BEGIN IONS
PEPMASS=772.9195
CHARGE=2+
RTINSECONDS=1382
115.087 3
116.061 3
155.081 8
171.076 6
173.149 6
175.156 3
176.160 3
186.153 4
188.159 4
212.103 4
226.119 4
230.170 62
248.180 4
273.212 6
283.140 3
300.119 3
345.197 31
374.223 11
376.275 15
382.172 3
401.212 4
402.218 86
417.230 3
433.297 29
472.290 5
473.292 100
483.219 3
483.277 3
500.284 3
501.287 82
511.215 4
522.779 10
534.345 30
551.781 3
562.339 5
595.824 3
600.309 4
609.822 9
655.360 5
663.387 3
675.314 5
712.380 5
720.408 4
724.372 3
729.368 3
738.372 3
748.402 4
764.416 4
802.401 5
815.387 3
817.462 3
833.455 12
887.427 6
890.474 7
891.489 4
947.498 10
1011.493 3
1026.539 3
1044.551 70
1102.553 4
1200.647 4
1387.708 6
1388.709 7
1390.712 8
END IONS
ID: [+229.1629]-DGVPGGP[+15.9949]GETGK[+229.1629]
Probability: 90%
Theoretical neutral mass: 1543.8248 Da; Matched intensity: 80%; Bond coverage: 11 of 11; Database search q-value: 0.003; From protein: Collagen alpha-3(VI) chain (COL6A3, P12111)
Peak identities: PG internal = 155.081 | GP[+15.9949] internal = 171.076 | PGG internal = 212.103 | whole tag = 230.170 | P[+15.9949]GE internal = 300.119 | b1 = 345.197 | a2 = 374.223 | y1 = 376.275 | PGGP[+15.9949]G internal = 382.172 | b2 = 402.218 | y6++ = 417.230 | y2 = 433.297 | a3 = 473.292 | b3-H2O = 483.277 | b3 = 501.287 | PGGP[+15.9949]GE internal = 511.215 | y9++ = 522.779 | y3 = 534.345 | b5 = 655.360 | y4 = 663.387 | b6 = 712.380 | y5 = 720.408 | y6 = 833.455 | y7 = 890.474 | y8 = 947.498 | b9 = 1011.493 | y9-H2O = 1026.539 | y9 = 1044.551 | y11 = 1200.647

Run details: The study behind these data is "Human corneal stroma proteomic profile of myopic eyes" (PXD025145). Species sampled: Homo sapiens. Proteolytic enzyme: trypsin. Spectra were acquired by HCD fragmentation; the instrument was Q Exactive.